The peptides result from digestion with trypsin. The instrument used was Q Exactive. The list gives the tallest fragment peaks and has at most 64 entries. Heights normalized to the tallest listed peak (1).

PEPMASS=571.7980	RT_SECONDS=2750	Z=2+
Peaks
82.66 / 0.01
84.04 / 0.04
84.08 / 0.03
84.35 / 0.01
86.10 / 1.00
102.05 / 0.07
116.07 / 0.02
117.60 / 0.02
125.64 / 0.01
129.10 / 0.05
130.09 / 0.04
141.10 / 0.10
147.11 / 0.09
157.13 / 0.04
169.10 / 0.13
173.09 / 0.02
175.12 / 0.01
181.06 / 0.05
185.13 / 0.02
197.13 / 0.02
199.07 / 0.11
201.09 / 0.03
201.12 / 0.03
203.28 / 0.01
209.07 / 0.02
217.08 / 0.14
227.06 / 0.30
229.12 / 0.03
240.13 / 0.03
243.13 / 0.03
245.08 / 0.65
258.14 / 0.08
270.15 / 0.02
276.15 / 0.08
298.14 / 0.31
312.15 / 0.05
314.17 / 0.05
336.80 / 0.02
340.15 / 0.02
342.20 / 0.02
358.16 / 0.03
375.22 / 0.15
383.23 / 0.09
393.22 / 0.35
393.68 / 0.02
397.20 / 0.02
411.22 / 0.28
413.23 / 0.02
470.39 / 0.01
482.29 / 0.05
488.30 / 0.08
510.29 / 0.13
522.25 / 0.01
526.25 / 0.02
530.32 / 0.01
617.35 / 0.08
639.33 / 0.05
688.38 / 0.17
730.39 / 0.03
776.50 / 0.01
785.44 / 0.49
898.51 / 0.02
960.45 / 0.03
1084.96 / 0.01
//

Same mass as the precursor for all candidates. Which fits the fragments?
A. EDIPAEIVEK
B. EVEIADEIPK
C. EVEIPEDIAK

A

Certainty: very strong, 99%
Fragment ions: 84.04 imm(E-H2O), 84.08 imm(K-NH3), 86.10 imm(L/I), 102.05 a1, 129.10 y1-H2O, 130.09 y1-NH3, 141.10 PA-CO internal, 147.11 y1, 169.10 PA internal, 173.09 AE-CO internal, 201.09 AE internal, 201.12 DI-CO internal, 217.08 a2, 227.06 b2-H2O, 229.12 DI internal, 243.13 EI internal, 245.08 b2, 258.14 y2-H2O, 276.15 y2, 298.14 PAE internal, 314.17 AEI internal, 340.15 b3-H2O, 342.20 EIV internal, 358.16 b3, 375.22 y3, 393.22 y7²⁺, 397.20 DIPA internal, 411.22 IPAE internal, 488.30 y4, 510.29 PAEIV internal, 526.25 b5, 617.35 y5, 639.33 PAEIVE internal, 688.38 y6, 785.44 y7